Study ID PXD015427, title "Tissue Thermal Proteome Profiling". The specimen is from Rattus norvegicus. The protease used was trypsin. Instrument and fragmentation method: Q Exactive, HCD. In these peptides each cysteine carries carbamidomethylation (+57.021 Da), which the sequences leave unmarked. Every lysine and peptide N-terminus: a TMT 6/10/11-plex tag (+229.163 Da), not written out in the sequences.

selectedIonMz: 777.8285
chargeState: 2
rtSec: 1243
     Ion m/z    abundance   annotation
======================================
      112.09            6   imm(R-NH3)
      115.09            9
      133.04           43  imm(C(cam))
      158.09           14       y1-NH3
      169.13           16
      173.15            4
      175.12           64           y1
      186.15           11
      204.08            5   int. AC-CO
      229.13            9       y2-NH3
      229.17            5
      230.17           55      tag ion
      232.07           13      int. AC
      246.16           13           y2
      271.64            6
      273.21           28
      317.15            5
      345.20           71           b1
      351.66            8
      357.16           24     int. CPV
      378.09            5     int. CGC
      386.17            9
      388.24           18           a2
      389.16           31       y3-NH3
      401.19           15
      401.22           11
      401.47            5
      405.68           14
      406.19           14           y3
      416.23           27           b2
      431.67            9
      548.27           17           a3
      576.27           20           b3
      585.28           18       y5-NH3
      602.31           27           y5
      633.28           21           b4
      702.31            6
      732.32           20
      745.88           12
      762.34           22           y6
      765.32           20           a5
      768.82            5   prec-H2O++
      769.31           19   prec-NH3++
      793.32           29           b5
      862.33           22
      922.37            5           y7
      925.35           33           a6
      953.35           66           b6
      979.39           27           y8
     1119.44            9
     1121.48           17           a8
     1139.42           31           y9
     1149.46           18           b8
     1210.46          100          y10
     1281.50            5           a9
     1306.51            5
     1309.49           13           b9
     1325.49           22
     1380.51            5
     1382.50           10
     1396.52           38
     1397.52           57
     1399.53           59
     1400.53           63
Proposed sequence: DACGCCPVCAR
Confidence: 0.99
Other possibilities: n/a
PTMs: only the fixed ones; Calculated mass: 1553.6410 Da; Error: +0.9 ppm; Share of listed intensity explained: 66%; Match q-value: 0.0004; Organism: Rattus norvegicus; Neutral mass: 1553.642 Da